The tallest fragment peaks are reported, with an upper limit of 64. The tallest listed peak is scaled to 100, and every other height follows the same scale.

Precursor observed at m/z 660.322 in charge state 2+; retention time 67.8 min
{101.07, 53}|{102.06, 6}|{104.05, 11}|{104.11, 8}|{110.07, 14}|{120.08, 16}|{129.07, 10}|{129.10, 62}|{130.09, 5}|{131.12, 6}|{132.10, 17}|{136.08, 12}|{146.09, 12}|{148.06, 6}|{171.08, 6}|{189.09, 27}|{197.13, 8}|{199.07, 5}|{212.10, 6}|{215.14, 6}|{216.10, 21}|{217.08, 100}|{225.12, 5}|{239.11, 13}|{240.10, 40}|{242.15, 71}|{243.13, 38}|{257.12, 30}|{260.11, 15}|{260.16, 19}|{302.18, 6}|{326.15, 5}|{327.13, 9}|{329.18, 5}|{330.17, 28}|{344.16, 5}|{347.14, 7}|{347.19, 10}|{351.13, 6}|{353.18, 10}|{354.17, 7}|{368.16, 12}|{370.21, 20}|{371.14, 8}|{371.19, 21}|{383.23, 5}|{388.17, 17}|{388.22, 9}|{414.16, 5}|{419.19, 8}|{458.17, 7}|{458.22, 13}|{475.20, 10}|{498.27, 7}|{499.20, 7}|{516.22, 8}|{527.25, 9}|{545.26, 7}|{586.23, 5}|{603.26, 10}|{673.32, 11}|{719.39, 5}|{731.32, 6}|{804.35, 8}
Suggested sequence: SELQSQMQQQL (confidence 99%)
Modified residues: none; Monoisotopic mass: 1318.6187 Da; Source protein: Ubiquilin-2 (UBQLN2, Q9UHD9); Protein positions: 165-175; Protein's organism: Homo sapiens; Neutral mass: 1318.629 Da; Order not fixed by the main ion series: S1-E2
Marked peaks:
{101.07, 53} immonium Q|{102.06, 6} immonium E|{104.05, 11} immonium M|{104.11, 8} ?|{110.07, 14} ?|{120.08, 16} ?|{129.07, 10} ?|{129.10, 62} ?|{130.09, 5} ?|{131.12, 6} ?|{132.10, 17} y(1)|{136.08, 12} ?|{146.09, 12} ?|{148.06, 6} ?|{171.08, 6} ?|{189.09, 27} a(2)|{197.13, 8} ?|{199.07, 5} b(2)-18|{212.10, 6} ?|{215.14, 6} ?|{216.10, 21} ?|{217.08, 100} b(2)|{225.12, 5} ?|{239.11, 13} ?|{240.10, 40} ?|{242.15, 71} y(2)-18|{243.13, 38} y(2)-17|{257.12, 30} ?|{260.11, 15} ?|{260.16, 19} y(2)|{302.18, 6} ?|{326.15, 5} int QSQ-18|{327.13, 9} ?|{329.18, 5} int LQS|{330.17, 28} b(3)|{344.16, 5} int QSQ|{347.14, 7} int SQM|{347.19, 10} ?|{351.13, 6} ?|{353.18, 10} ?|{354.17, 7} ?|{368.16, 12} ?|{370.21, 20} y(3)-18|{371.14, 8} ?|{371.19, 21} y(3)-17|{383.23, 5} ?|{388.17, 17} int QMQ|{388.22, 9} y(3)|{414.16, 5} ?|{419.19, 8} ?|{458.17, 7} ?|{458.22, 13} b(4)|{475.20, 10} int QSQM|{498.27, 7} y(4)-18|{499.20, 7} ?|{516.22, 8} int QMQQ|{527.25, 9} b(5)-18|{545.26, 7} b(5)|{586.23, 5} ?|{603.26, 10} ?|{673.32, 11} b(6)|{719.39, 5} ?|{731.32, 6} ?|{804.35, 8} b(7)

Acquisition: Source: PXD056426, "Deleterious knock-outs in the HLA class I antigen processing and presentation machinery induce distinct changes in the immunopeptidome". organism=Homo sapiens. The sample: strain: HAP1; material: cultured cells; extract: HLA class I immunopeptides (W6/32 immunoprecipitation). Undigested sample; no protease applied. Recorded with HCD fragmentation (instrument: Q Exactive HF).